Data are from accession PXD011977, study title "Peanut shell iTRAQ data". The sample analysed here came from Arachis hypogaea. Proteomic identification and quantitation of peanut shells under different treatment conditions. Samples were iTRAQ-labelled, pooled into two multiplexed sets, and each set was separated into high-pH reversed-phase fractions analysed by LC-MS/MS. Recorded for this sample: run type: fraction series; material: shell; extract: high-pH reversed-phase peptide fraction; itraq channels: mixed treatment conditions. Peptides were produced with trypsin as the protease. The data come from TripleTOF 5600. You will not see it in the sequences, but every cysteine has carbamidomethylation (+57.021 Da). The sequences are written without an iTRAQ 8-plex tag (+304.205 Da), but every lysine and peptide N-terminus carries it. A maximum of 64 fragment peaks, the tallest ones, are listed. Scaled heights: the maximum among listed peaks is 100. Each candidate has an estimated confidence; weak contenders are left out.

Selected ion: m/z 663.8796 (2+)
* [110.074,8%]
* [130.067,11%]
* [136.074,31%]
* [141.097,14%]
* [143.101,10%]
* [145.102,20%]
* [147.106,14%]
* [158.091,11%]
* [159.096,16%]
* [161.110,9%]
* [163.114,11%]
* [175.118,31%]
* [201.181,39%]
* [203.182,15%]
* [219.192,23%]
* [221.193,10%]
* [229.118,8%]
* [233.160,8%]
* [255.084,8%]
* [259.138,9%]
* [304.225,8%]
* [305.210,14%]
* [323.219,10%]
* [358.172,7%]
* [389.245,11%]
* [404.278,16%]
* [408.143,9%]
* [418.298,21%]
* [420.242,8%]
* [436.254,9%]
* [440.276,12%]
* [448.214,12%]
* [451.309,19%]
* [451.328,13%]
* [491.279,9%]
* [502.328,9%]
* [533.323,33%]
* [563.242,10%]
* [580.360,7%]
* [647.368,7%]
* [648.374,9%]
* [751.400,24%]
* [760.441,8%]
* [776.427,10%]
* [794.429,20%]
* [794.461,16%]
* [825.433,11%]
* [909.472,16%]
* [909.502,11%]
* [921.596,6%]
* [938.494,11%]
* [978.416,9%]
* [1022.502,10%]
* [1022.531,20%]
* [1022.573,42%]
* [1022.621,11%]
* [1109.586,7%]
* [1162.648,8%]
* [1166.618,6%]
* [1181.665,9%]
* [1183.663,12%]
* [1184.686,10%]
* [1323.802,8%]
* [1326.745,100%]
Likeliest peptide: LDEYLLTR
Certainty: 98%
Alternatives: none found
PTMs: only the fixed ones
Molecular formula: C53[13C]7H99N14[15N]O18
Calculated monoisotopic mass: 1325.7498 Da
Explained intensity: 25%
Backbone bonds with an ion: 5 of 7
Ion assignments:
136.07  imm(Y)
158.09  y1-NH3
175.12  y1
259.14  y2-NH3
305.21  tag ion
389.25  y3
418.30  b1
502.33  y4
533.32  b2
648.37  y5-NH3
776.43  y6-H2O
794.43  y6
825.43  b4
909.47  y7